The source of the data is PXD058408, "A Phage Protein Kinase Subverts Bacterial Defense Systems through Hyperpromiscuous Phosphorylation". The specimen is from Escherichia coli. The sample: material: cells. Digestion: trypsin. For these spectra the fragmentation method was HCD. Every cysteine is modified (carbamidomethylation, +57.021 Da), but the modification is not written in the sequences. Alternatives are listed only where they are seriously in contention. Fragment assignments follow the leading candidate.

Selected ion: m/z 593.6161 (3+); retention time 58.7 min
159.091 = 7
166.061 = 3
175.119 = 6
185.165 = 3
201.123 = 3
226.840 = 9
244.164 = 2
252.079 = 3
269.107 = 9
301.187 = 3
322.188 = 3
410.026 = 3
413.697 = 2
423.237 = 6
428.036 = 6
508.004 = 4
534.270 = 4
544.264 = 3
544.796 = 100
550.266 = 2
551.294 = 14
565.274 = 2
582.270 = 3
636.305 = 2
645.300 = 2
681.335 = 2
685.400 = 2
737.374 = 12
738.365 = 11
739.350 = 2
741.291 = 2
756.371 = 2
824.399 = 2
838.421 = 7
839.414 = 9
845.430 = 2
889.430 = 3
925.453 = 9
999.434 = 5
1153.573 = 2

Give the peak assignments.
175.119 [y1+ +R]; 322.188 [y2+ +F]; 423.237 [y3+ +T]; 551.294 [y4+ +Q]; 737.374 [y5+ +W]; 838.421 [y6+ +T]; 925.453 [y7+ +S]; 1153.573 [y9+ +DL]; 824.399 [y13++]; 269.107 [b2+ +MH]; 534.270 [y4-NH3+]; 159.091 [imm. W]

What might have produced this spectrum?
MHNDKDLSTWQTFR [0.99]
Likely also present: STCTGVEMFR/2 at m/z 594.26, with 582.270 [y4+]; 681.335 [y5+]; 738.365 [y6+]; 839.414 [y7+]; 999.434 [y8+]